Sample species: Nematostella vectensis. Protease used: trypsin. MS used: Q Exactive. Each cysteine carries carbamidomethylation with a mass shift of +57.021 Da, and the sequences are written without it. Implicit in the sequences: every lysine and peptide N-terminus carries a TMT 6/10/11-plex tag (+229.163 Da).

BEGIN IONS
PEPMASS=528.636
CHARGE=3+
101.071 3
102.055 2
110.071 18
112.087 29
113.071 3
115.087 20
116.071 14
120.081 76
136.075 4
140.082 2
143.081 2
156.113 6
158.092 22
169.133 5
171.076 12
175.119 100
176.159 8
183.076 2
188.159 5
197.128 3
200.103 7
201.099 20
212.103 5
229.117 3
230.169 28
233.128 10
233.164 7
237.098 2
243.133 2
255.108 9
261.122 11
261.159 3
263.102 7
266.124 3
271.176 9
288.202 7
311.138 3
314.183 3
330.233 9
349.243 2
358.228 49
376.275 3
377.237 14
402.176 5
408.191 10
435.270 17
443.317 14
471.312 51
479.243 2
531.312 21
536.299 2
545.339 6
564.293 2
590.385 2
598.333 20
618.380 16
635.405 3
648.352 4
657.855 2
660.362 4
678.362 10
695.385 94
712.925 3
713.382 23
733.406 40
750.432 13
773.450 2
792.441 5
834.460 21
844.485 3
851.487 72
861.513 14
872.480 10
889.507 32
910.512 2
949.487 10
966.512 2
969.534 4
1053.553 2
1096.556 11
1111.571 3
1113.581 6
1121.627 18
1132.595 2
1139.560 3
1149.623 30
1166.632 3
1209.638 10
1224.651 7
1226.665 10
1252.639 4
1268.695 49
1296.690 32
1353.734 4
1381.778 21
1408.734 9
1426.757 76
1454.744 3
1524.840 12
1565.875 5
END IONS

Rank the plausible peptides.
QIFDRPYFLR
Confidence in the match: 0.99
Other contenders: none found

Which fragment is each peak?
175.119: y1; 695.385: y5; 120.081: imm(F); 851.487: y6; 471.312: b2; 358.228: b1; 1268.695: a8; 733.406: b4; 1296.690: b8; 889.507: b5; 1149.623: b7; 112.087: imm(R-NH3); 230.169: whole tag; 158.092: y1-NH3; 834.460: y6-NH3; 598.333: y4; 1121.627: a7; 435.270: y3; 618.380: b3; 861.513: a5; 443.317: a2; 1096.556: y8-NH3; 261.122: int(PY); 872.480: b5-NH3; 949.487: y7-NH3; 233.128: int(PY-CO); 408.191: int(PYF); 1226.665: y9; 678.362: y5-NH3; 1209.638: y9-NH3; 330.233: a1; 271.176: y2-NH3; 233.164: int(IF-CO); 263.102: int(FD); 288.202: y2; 1113.581: y8; 792.441: p^2+; 969.534: b6-NH3; 136.075: imm(Y); 261.159: int(IF); 101.071: imm(Q); 311.138: int(YF); 1132.595: b7-NH3; 564.293: int(RPYF); 966.512: y7; 590.385: a3